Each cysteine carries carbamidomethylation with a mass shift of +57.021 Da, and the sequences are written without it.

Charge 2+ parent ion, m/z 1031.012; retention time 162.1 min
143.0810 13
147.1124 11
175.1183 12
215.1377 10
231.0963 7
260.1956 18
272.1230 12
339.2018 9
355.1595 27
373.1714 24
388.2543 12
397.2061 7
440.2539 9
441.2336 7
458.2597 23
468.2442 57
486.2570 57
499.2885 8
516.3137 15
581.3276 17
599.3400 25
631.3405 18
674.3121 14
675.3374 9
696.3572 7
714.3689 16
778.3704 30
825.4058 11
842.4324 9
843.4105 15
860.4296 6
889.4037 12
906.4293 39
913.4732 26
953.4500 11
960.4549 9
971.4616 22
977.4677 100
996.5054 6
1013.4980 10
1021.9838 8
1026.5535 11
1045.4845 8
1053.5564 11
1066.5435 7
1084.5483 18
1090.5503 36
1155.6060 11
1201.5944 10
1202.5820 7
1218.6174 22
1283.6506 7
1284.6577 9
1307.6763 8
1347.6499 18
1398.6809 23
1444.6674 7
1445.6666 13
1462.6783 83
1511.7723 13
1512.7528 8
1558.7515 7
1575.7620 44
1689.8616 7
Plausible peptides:
#1 AAETLIDEQIAQM[Oxidation]DQQLK (0.99)
Mods: oxidation on M13 | Molecular formula: C86H145N23O33S | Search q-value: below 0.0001 | Observed mass: 2060.009 Da | Residues whose order the peaks leave open: none
Identified fragments:
mz,ion
147.1124,y1
260.1956,y2
388.2543,y3
516.3137,y4
631.3405,y5
778.3704,y6
906.4293,y7
977.4677,y8
1090.5503,y9
1218.6174,y10
1347.6499,y11
1462.6783,y12
1575.7620,y13
143.0810,b2
272.1230,b3
373.1714,b4
486.2570,b5
599.3400,b6
714.3689,b7
843.4105,b8
971.4616,b9
1084.5483,b10
1283.6506,b12
499.2885,y4-NH3
842.4324,y7-CH4SO
889.4037,y7-NH3
913.4732,y8-CH4SO
960.4549,y8-NH3
1026.5535,y9-CH4SO
1201.5944,y10-NH3
1398.6809,y12-CH4SO
1444.6674,y12-H2O
1445.6666,y12-NH3
1511.7723,y13-CH4SO
1558.7515,y13-NH3
355.1595,b4-H2O
468.2442,b5-H2O
581.3276,b6-H2O
696.3572,b7-H2O
825.4058,b8-H2O
953.4500,b9-H2O
1066.5435,b10-H2O
458.2597,a5
215.1377,int TL
231.0963,int ET
1284.6577,b12 M+1

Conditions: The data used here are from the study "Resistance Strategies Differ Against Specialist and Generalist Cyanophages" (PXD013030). Recorded for this sample: organism: Synechococcus; treatment: cyanophage infection. Proteins were digested with trypsin. The measurements used Q Exactive as the mass spectrometer and HCD for fragmentation.